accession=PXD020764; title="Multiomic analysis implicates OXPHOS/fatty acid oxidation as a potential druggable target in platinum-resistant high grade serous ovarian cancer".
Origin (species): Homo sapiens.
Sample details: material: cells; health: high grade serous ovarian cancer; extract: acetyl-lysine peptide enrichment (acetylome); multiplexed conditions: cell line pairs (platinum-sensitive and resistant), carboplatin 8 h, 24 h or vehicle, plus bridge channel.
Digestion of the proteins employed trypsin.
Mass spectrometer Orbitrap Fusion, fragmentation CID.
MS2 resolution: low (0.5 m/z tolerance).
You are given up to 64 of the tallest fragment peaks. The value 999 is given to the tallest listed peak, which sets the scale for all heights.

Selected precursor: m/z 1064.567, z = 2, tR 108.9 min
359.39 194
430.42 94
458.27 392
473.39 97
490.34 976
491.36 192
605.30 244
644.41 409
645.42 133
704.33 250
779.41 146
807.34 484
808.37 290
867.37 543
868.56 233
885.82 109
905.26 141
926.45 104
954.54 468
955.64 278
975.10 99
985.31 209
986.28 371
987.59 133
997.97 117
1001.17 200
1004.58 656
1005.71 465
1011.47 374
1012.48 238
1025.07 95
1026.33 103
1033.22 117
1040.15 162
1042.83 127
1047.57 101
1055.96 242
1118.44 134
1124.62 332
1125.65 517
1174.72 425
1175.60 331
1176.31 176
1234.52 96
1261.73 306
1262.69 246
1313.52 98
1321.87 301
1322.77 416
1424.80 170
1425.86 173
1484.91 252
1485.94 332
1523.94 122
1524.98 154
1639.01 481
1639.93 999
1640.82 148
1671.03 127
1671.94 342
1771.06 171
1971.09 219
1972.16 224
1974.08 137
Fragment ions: 490.34 -> y2, 605.30 -> y3, 704.33 -> y4, 867.37 -> y5, 1004.58 -> y6, 1174.72 -> y8, 1321.87 -> y9, 1484.91 -> y10, 1671.03 -> y11, 885.82 -> y12²⁺, 458.27 -> b2, 644.41 -> b3, 807.34 -> b4, 954.54 -> b5, 1011.47 -> b6, 1124.62 -> b7, 1261.73 -> b8, 1424.80 -> b9, 1523.94 -> b10, 1639.01 -> b11, 473.39 -> y2-NH3, 987.59 -> y6-NH3, 430.42 -> a2, 779.41 -> a4, 926.45 -> a5, 359.39 -> b1 or y1-NH3, 1055.96 -> parent-H2O²⁺, 491.36 -> y2 M+1, 645.42 -> b3 M+1, 808.37 -> b4 M+1, 868.56 -> y5 M+1, 955.64 -> b5 M+1, 1005.71 -> y6 M+1, 1012.48 -> b6 M+1, 1175.60 -> y8 M+1, 1262.69 -> b8 M+1, 1425.86 -> b9 M+1
Match: [TMT6plex]-EVWYFGLHYVDNK[TMT6plex] (secure)
Formula: C97[13C]8H148N20[15N]2O25; Calculated mass: 2127.1195 Da; Backbone bonds with an ion: 11 of 12; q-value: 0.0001; Neutral mass: 2127.119 Da; Order not shown by the fragments: N12-K13